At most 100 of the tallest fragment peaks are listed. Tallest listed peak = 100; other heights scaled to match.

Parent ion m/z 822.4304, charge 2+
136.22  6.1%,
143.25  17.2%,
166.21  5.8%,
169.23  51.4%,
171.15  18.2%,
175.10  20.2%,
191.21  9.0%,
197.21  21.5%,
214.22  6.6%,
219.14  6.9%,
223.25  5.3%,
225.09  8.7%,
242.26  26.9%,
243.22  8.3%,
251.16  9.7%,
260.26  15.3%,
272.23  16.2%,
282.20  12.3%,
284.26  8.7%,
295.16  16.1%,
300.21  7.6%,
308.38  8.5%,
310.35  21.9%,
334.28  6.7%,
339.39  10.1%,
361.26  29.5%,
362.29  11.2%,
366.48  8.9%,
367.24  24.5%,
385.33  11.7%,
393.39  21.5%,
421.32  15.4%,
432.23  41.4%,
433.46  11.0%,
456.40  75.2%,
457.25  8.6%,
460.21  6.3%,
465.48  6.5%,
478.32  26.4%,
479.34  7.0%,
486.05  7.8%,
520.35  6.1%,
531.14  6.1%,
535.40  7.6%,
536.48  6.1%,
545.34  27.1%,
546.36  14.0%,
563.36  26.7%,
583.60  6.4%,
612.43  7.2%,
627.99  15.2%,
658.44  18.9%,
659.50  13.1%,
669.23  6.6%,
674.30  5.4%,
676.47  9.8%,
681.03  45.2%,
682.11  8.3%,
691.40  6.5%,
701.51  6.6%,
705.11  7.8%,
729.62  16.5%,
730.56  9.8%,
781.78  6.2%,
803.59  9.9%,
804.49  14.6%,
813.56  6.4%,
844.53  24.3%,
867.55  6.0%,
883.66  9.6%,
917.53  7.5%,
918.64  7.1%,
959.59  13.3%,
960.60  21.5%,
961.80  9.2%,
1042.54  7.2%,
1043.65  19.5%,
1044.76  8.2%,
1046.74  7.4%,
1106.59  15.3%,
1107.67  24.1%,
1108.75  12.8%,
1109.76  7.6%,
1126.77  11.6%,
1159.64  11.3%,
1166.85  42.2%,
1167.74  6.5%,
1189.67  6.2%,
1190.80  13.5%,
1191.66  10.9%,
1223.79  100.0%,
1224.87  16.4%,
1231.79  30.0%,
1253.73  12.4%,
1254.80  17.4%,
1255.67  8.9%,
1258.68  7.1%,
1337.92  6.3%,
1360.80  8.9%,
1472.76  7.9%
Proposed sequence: AVLHGPGEAFEVVYR
Chance of being right: 99%
Molecular formula: C76H114N20O21; Calculated monoisotopic mass: 1642.8467 Da; Share of listed intensity explained: 27%; Bond coverage: 7 of 14; Precursor neutral mass: 1642.846 Da
Explained peaks:
- y11+, 1223.79
- y12++, 681.03
- y10+, 1166.85
- b5+, 478.32
- a4+, 393.39
- y1+, 175.10
- b2+, 171.15
- a2+, 143.25
- y11+ isotope, 1224.87
- b4+, 421.32
- y7+, 883.66
- y12+, 1360.80
- b3+, 284.26
- y9++, 535.40
- y11++, 612.43
- b5+ isotope, 479.34
- y10+ isotope, 1167.74
- p-H2O++, 813.56
- b5-H2O+, 460.21
- b12-H2O+, 1189.67
- immonium Y, 136.22

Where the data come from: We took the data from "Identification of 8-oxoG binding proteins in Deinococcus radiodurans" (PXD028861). Sample from Deinococcus radiodurans R1 = ATCC 13939 = DSM 20539. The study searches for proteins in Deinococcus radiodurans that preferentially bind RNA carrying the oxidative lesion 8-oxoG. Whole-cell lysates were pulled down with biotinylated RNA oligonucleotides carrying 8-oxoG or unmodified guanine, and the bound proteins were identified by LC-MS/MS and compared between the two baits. Conditions of this sample: strain: R1 (ATCC 13939); material: whole-cell lysate; genotype: wild type; treatment: 8-oxoG-modified RNA bait; medium: TGY; time: harvested at OD600 0.8; extract: RNA affinity pull-down eluate. The peptides result from digestion with trypsin. Fragmentation: HCD. Fragment masses are of low resolution, good to about 0.5 m/z.